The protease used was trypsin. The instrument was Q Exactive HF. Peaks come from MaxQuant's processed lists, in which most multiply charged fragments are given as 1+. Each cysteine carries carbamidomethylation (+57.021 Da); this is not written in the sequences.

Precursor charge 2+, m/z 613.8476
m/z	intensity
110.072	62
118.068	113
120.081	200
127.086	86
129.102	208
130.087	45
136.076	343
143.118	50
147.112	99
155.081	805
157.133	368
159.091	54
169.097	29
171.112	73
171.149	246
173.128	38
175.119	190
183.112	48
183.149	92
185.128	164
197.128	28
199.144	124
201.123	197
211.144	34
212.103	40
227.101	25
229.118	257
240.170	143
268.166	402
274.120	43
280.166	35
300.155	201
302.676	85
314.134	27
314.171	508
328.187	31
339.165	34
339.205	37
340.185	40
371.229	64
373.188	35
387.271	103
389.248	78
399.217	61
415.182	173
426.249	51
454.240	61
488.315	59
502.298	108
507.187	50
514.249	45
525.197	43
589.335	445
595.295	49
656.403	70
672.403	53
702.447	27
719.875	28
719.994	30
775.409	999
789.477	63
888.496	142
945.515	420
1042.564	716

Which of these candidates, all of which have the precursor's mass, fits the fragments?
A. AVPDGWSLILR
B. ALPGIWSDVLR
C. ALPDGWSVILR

B fits best.

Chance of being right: 99%
Ion assignments: 775.409 y6, 1042.564 y9, 589.335 y5, 945.515 y8, 268.166 LPG internal, 157.133 a2, 175.119 y1, 185.128 b2, 888.496 y7, 502.298 y4, 387.271 y3, 159.091 imm. W, 339.205 b4, 328.187 DVL internal